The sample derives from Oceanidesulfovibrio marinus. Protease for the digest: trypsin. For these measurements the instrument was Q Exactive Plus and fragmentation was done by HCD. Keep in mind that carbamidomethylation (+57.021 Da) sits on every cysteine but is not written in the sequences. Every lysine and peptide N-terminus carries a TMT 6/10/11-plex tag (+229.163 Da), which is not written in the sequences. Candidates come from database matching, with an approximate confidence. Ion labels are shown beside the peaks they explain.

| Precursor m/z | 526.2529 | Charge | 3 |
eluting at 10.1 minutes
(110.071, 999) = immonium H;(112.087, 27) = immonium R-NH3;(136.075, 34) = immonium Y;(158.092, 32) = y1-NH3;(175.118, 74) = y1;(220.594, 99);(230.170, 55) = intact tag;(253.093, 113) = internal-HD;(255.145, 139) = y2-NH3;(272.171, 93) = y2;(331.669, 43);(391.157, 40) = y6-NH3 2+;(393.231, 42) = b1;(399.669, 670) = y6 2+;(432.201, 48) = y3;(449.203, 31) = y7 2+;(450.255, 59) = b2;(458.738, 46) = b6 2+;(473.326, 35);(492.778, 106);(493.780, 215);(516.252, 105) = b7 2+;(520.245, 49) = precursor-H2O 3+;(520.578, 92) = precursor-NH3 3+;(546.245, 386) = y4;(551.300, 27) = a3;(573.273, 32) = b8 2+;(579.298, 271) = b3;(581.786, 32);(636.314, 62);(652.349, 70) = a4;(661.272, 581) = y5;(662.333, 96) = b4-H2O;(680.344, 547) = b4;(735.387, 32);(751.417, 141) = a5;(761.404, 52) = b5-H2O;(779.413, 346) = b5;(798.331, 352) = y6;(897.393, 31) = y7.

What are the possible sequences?
1) YGETVHDNCPR: 0.99

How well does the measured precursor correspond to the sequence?
With a calculated m/z of 526.2507, the error comes to +4.2 ppm.

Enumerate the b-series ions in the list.
b1, b2, b3, b4, b5, b6, b7 and b8.